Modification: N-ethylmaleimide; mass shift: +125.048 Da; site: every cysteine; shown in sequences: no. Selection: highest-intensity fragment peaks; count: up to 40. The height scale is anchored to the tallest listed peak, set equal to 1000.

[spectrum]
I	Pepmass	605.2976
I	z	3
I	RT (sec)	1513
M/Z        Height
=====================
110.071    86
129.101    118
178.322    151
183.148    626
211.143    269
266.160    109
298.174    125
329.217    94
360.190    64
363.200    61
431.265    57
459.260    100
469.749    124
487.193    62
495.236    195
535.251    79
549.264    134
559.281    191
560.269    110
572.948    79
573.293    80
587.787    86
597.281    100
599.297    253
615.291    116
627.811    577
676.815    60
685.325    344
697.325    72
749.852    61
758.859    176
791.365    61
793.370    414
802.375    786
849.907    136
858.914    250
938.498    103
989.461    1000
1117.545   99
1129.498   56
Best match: PLSFDHKPTNQGETSR
Estimated confidence: high
Calculated monoisotopic mass: 1812.8755 Da | Error: -2.5 ppm | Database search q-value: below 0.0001 | Order taken from the database: P8-T9, N10-Q11, G12-E13, T14-R16
Fragment matches: 110.071: immonium H, 183.148: a2, 211.143: b2, 266.160: HK internal, 298.174: b3, 363.200: y3, 487.193: SFDH internal, 495.236: y9^2, 535.251: y14^3, 549.264: y5, 559.281: y10^2, 560.269: b5, 572.948: y15^3, 599.297: parent-H2O^3, 627.811: y11^2, 676.815: y12-NH3^2, 685.325: y12^2, 697.325: b6, 749.852: y13-H2O^2, 758.859: y13^2, 791.365: y7, 793.370: y14-H2O^2, 802.375: y14^2, 849.907: y15-H2O^2, 858.914: y15^2, 989.461: y9, 1117.545: y10

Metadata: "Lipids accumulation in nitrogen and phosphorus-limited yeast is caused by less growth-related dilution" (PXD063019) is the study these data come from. The study covers Yarrowia lipolytica and Rhodotorula toruloides. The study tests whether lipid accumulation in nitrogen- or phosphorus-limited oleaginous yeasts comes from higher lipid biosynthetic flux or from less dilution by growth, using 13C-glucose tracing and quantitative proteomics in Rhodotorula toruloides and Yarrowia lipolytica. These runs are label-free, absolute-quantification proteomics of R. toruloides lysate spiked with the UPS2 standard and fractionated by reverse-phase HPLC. The sample: strain: IFO0880; material: cells; method: label-free data-dependent acquisition, Orbitrap Fusion Lumos. The peptides come from proteins digested with trypsin. Precursor fragmentation: HCD.